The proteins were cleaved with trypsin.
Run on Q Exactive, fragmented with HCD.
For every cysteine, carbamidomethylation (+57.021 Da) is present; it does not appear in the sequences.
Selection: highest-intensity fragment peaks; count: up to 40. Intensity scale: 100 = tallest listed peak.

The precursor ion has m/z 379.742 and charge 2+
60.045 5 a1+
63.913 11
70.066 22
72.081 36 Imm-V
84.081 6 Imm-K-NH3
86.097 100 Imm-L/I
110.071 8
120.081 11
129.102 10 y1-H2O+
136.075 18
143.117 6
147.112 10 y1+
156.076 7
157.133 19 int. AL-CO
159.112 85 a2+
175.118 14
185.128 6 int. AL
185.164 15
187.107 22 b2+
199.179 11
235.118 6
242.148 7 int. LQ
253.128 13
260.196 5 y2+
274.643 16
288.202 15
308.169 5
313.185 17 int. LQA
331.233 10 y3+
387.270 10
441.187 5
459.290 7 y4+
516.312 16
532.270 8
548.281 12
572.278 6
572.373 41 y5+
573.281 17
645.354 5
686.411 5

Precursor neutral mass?
Result 757.469 Da; calc: (m/z − 1.00728) × 2.

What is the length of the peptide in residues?
7 amino acid residues.

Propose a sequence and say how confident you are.
- SVLQALK [confident, 98%]

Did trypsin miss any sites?
None present.

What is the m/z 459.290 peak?
The peak at m/z 459.290 is the ion y4+, which here means the last 4 residues (QALK), charge 1+.

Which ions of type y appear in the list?
y1, y2, y3, y4 and y5.

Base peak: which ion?
The ion observed at m/z 86.097 is Imm-L/I. It represents the immonium ion of leucine or isoleucine.